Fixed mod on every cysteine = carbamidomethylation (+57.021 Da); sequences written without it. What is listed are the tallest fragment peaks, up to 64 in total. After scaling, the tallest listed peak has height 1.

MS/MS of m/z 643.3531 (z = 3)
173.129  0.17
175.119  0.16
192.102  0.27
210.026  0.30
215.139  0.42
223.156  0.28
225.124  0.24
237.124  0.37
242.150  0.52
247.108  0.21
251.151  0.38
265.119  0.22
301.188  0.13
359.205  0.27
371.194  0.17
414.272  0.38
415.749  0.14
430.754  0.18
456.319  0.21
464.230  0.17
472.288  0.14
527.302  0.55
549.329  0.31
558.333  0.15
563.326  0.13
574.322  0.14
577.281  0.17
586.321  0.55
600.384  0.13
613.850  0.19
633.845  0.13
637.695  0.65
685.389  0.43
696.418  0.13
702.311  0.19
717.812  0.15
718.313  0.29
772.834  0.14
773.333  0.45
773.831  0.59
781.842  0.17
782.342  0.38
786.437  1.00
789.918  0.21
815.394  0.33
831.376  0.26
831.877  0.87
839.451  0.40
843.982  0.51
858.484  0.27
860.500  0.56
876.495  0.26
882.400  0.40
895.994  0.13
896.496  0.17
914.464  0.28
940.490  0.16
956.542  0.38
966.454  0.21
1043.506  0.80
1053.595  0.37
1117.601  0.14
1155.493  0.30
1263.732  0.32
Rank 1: HLVFQSVEQPYKIPSR (very high)
Elemental formula: C89H138N24O24
Error: +3.1 ppm
Share of listed intensity explained: 17%
Bonds covered: 10 of 15
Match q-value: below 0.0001
Neutral mass: 1927.037 Da
Order taken from the database: F4-V7, P10-Y11, P14-S15
Explained peaks: 175.119 [y1] | 223.156 [a2] | 251.151 [b2] | 359.205 [y3] | 430.754 [y7^2] | 472.288 [y4] | 600.384 [y5] | 789.918 [y13^2] | 839.451 [y14^2] | 860.500 [y7] | 895.994 [y15^2] | 896.496 [y15^2+i] | 940.490 [b8] | 1117.601 [y9]
Apparently also in the isolation window: EIGTHKPLPGITVGDIGPK [z=3] - 301.188 [y3] | 414.272 [y4] | 586.321 [y6] | 685.389 [y7] | 786.437 [y8] | 876.495 [b8] | 956.542 [y10] | 1053.595 [y11] | 1263.732 [y13]

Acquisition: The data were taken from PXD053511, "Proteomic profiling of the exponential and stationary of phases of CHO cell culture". The analysed material came from Cricetulus griseus. Sample conditions: strain: CHO-K1GS (non-antibody producing); material: cell pellet; medium: CD FortiCHO with 4 mM L-glutamine; treatment: cycloheximide before harvest; dose: 100 µg/ml for 5 min; time: 96 h (exponential phase). Enzyme: trypsin. The instrument in this experiment was Orbitrap Eclipse; ions were fragmented by HCD.